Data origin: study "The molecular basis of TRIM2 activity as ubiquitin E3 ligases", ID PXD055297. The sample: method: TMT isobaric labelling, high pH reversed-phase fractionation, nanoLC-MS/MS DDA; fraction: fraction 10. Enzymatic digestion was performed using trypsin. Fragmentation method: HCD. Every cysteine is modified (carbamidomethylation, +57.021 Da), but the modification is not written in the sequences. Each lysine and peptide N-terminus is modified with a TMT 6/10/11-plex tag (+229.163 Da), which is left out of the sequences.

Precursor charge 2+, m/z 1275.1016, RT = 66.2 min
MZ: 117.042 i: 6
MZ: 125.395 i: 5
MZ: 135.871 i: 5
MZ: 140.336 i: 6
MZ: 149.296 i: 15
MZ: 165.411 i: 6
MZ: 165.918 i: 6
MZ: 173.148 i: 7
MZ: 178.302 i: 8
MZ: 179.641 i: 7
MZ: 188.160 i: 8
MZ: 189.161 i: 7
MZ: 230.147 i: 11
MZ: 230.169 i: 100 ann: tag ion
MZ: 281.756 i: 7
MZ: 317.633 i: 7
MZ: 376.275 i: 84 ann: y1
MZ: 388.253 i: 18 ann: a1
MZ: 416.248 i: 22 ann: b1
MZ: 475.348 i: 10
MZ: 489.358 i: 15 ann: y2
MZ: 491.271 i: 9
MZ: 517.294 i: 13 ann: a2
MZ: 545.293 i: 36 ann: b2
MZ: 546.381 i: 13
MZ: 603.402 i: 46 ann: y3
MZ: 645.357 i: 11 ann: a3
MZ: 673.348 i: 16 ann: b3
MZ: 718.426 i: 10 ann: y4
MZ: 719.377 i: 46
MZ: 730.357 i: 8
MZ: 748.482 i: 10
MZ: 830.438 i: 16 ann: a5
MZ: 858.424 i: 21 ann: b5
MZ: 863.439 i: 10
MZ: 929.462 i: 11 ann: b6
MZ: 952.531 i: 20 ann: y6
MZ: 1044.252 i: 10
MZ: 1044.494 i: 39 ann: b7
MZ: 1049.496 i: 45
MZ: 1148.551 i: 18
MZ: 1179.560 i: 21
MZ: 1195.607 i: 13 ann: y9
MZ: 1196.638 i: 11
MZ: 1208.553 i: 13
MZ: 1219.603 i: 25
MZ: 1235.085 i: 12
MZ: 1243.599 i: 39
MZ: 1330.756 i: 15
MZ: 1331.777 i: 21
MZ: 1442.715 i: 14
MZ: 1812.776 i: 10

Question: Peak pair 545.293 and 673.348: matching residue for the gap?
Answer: gap=128.055; residue=glutamine (Q); residue mass=128.059

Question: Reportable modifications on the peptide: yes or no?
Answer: Yes, report oxidation on M9.

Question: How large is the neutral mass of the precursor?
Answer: The expression (m/z − 1.00728) × 2 evaluates to 2548.189 Da.

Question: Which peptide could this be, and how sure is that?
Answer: WEQGQADYM(ox)GADSFDNIK
Est. probability: 99%
Probably co-isolated: SSSLDSGADVAPVTLGDTTAVK [z=2] - 546.381 y3, 719.377 b5, 1049.496 b9, 1219.603 b11